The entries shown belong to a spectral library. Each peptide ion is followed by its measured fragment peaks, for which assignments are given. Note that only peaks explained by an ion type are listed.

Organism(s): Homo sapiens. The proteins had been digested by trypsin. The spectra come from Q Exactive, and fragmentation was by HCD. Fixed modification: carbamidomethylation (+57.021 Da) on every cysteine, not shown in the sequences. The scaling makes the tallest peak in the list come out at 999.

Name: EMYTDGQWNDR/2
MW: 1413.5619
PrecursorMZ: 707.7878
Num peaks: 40
102.0551 23 a1
136.0753 999 imm(Y)
175.1186 221 y1
217.0807 49 int TD
233.0948 462 a2
237.1208 140 int YT-CO
243.0789 90 b2-H2O
247.1059 46 int YT-H2O
261.0895 420 b2
265.1172 146 int YT
267.1125 14 int MY-CO
274.1013 13 int TDG
290.1443 127 y2
295.1097 24 int MY
301.1129 20 int DGQ
362.1319 72 int YTD-H2O
380.1439 48 int YTD
387.1630 17 y3-NH3
402.1602 23 int TDGQ
404.1871 186 y3
406.1398 102 b3-H2O
424.1521 62 b3
487.2060 14 y8-H2O(2+)
496.2120 43 y8(2+)
507.1883 100 b4-H2O
568.7379 76 y9-H2O(2+)
573.2393 16 y4-NH3
577.7444 57 y9(2+)
578.2427 58 y9(2+)+i
590.2651 396 y4
634.2614 22 y10-H2O(2+)
701.2953 44 y5-NH3
718.3232 90 y5
758.3115 23 y6-NH3
775.3448 579 y6
873.3504 71 y7-NH3
890.3715 551 y7
991.4198 632 y8
1136.4618 45 y9-H2O
1154.4829 428 y9
Confidence: very high